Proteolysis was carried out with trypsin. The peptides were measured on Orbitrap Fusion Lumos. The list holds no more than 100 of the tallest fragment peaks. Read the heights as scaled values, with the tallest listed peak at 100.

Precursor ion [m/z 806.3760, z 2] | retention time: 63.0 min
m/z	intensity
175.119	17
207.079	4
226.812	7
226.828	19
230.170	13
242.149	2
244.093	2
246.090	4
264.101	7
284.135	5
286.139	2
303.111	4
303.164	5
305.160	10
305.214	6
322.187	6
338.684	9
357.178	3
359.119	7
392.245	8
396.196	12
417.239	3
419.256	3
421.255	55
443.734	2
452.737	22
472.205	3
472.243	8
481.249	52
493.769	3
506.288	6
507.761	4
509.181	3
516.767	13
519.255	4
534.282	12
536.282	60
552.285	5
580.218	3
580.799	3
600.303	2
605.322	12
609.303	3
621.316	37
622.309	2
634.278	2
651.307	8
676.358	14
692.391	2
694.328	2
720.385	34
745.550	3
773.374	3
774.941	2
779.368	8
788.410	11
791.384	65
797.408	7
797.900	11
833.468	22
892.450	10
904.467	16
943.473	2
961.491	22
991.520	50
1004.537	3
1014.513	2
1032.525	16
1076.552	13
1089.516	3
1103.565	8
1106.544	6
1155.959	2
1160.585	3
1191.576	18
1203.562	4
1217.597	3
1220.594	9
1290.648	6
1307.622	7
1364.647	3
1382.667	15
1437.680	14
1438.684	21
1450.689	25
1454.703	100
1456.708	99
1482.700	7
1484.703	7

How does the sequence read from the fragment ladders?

Charge 2+ and m/z 806.3760 put the neutral mass of the precursor at 1610.737 Da.

y ladder, starting at 19.018 for water plus a proton, read from the C-terminus:
y2 207.079: +188.061 = a mass that would fit G + M, or S + T
y3 264.101: +57.022 = G
y? 509.181: +245.080 = a mass that would fit M + N
y? 580.218: +71.037 = A
MH+ - last y ion: 1031.53 = a gap (residues unknown)

b ions in order from the N-terminus, measured from a proton (1.007):
b1 419.256: +418.249 = N with the terminal +304.21
b2 534.282: +115.026 = D
b3 605.322: +71.040 = A
b4 676.358: +71.036 = A
b5 791.384: +115.026 = D
b6 904.467: +113.083 = L/I
b7 961.491: +57.024 = G
b8 1032.525: +71.034 = A
b9 1103.565: +71.040 = A
b10 1160.585: +57.020 = G
b11 1217.597: +57.012 = G

Between the cleavages of b 1217.597 and y 264.101, by the precursor mass: 131.05 = M

The steps fix [+304.2071]-NDAADLGAAGGMG<gap 188.061>, where a mass stands for residues that they leave open. Read L as L or I.

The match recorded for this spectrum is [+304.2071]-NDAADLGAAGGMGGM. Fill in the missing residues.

GM weighs 188.062, for the gap of 188.061.
Total: 1610.735 Da calculated, 1610.737 Da from the precursor.

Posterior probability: 99%
Peak identities:
* 791.38 = b5
* 961.49 = b7
* 1032.53 = b8
* 904.47 = b6
* 676.36 = b4
* 605.32 = b3
* 534.28 = b2
* 1103.57 = b9
* 264.10 = y3
* 506.29 = a2
* 305.21 = tag ion
* 246.09 = y3-18
* 207.08 = y2
* 1217.60 = b11
* 509.18 = y6
* 1004.54 = a8
* 419.26 = b1
* 1160.59 = b10
* 580.22 = y7
* 773.37 = b5-18
* 1014.51 = b8-18
* 943.47 = b7-18